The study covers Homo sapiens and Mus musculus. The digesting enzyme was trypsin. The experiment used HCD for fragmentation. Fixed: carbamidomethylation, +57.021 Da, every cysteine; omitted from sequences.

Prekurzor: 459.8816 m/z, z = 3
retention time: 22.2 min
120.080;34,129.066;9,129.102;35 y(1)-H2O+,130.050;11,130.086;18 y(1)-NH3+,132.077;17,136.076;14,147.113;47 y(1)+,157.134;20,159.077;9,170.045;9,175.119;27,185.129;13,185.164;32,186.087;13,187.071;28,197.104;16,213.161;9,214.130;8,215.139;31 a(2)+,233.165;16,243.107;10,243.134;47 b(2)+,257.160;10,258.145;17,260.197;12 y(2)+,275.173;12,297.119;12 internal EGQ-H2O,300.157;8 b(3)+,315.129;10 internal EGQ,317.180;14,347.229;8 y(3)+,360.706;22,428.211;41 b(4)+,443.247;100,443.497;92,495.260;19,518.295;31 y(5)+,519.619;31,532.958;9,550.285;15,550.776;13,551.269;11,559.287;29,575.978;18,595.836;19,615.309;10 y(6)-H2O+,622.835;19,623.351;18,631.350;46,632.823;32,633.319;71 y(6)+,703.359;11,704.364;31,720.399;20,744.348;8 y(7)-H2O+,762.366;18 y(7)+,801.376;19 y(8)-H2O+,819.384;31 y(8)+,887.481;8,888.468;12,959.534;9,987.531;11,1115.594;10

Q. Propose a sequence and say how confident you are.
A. LEGQMGEDGNSIK, 99%

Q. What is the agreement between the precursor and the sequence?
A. Since the calculated m/z is 459.8820, the error works out to -0.9 ppm.

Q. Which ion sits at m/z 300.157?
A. m/z 300.157 is labelled b(3)+, which refers to the first 3 residues (LEG), charge 1+.

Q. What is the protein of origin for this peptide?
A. Neural cell adhesion molecule 1 (NCAM1, P13591, Homo sapiens), residues 617 to 629 (other genes whose proteins hold it: 2).

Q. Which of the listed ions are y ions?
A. y1, y2, y3, y5, y6, y7 and y8.